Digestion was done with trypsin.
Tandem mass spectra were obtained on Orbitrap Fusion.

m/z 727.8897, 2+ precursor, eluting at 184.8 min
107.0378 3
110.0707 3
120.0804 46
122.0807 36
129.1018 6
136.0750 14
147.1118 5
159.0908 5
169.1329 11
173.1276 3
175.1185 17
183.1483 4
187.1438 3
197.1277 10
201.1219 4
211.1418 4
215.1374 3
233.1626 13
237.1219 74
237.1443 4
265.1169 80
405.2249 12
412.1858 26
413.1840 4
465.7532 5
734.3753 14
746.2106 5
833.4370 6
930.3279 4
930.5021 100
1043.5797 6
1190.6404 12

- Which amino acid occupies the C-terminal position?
  Arginine, symbol R.

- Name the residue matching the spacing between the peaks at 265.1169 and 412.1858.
  The step is 147.0689; phenylalanine (F) has residue mass 147.0684 and matches it.

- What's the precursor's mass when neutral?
  The neutral mass is 1453.765 Da, from (m/z − 1.00728) × 2.

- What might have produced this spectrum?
  TYFLPVTLDMVR (99%)

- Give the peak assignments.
  120.0804 is imm. F; 136.0750 is imm. Y; 169.1329 is internal-PV-CO; 173.1276 is internal-VT-CO; 175.1185 is y1; 183.1483 is internal-LP-CO; 187.1438 is internal-TL-CO; 197.1277 is internal-PV; 201.1219 is internal-VT; 211.1418 is internal-LP; 215.1374 is internal-TL; 237.1219 is a2; 265.1169 is b2; 405.2249 is y3; 412.1858 is b3; 465.7532 is y8^2; 734.3753 is y6; 833.4370 is y7; 930.5021 is y8; 1043.5797 is y9; 1190.6404 is y10